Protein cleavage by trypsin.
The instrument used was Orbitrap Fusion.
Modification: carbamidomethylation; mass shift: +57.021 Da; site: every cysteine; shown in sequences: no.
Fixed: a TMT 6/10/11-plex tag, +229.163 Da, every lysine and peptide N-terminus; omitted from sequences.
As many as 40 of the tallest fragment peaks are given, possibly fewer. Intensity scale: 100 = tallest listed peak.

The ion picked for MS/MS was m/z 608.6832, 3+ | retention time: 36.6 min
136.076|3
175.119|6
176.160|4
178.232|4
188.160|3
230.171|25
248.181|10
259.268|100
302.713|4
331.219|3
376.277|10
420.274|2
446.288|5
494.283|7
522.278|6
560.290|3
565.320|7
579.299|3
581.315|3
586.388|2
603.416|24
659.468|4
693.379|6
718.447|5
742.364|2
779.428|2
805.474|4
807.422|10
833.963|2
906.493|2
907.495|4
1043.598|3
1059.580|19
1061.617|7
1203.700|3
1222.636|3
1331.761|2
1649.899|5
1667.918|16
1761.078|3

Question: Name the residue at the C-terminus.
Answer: Residue: arginine (R).

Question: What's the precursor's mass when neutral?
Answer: 1823.028 Da, from (m/z − 1.00728) × 3.

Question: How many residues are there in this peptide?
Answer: 12 residues long.

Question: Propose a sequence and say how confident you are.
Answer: TYAQNVISN(+0.98)AKR (0.99)

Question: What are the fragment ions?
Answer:
230.17 → cleaved tag
603.42 → y3
807.42 → b5
565.32 → b3
494.28 → b2
693.38 → b4
175.12 → y1
718.45 → y4
805.47 → y5
331.22 → b1
136.08 → immonium Y
586.39 → y3-NH3
906.49 → b6
779.43 → a5